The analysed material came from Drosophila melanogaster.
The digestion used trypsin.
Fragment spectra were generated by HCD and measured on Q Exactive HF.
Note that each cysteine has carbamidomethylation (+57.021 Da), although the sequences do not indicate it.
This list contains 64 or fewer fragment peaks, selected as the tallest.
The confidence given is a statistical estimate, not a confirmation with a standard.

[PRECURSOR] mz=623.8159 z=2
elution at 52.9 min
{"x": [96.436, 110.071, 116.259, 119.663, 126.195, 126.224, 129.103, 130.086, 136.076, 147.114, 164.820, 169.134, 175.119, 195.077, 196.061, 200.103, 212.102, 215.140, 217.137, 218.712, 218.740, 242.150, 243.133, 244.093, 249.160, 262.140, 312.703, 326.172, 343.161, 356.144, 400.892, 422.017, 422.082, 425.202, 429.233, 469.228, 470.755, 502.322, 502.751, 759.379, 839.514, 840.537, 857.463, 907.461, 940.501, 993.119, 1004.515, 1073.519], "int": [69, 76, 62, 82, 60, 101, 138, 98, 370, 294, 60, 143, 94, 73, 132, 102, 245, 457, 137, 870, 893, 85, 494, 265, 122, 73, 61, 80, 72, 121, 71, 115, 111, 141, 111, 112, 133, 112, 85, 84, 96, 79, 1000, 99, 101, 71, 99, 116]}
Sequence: IEM[Oxidation]PEELLEK
Confidence: strong
Other contenders: nothing close
Modified residues: oxidation on M3
Calculated monoisotopic mass: 1245.6163 Da
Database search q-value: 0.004
From protein: Trehalose 6-phosphate phosphatase (Tppl, Q9VM18)
Observed mass: 1245.617 Da
Stretches of unproven order: I1-E2, P4-E6, L7-E9
Peak annotations: 129.10 is y1-H2O, 130.09 is y1-NH3, 147.11 is y1, 215.14 is a2, 243.13 is b2, 326.17 is b3-CH4SO, 356.14 is internal-PEE, 429.23 is y7++, 469.23 is internal-PEEL, 470.76 is y8-CH4SO++, 502.32 is y4, 502.75 is y8++, 857.46 is y7, 940.50 is y8-CH4SO